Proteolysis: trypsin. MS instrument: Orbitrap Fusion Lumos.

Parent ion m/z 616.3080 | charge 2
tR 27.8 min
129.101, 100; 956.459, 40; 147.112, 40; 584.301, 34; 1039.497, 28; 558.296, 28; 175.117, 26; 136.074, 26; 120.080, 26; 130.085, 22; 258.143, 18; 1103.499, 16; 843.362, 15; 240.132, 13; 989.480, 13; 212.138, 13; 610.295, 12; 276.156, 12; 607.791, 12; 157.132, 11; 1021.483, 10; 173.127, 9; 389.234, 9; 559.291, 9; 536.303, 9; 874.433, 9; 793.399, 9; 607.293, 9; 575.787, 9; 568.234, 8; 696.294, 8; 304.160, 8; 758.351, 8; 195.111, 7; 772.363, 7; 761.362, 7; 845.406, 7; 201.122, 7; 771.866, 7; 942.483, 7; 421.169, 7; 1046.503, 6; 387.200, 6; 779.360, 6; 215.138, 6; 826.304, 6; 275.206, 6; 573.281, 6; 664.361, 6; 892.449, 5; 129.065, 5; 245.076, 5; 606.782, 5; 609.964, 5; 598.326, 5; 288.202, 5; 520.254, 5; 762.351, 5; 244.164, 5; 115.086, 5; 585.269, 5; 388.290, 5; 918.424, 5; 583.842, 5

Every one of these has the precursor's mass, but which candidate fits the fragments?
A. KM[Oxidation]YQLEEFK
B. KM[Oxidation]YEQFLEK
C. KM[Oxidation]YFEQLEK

Final answer: B, KM[Oxidation]YEQFLEK.

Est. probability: 0.99
Matched peaks: 147.112 (y1), 276.156 (y2), 389.234 (y3), 536.303 (y4), 664.361 (y5), 793.399 (y6), 1103.499 (y8), 568.234 (b4), 696.294 (b5), 843.362 (b6), 956.459 (b7), 129.101 (y1-H2O), 130.085 (y1-NH3), 258.143 (y2-H2O), 1039.497 (y8-CH4SO), 212.138 (b2-CH4SO), 892.449 (b7-CH4SO), 1021.483 (b8-CH4SO), 584.301 (precursor-CH4SO^2+), 607.293 (precursor-H2O^2+), 607.791 (precursor-NH3^2+), 421.169 (int(YEQ)), 120.080 (immonium F), 136.074 (immonium Y)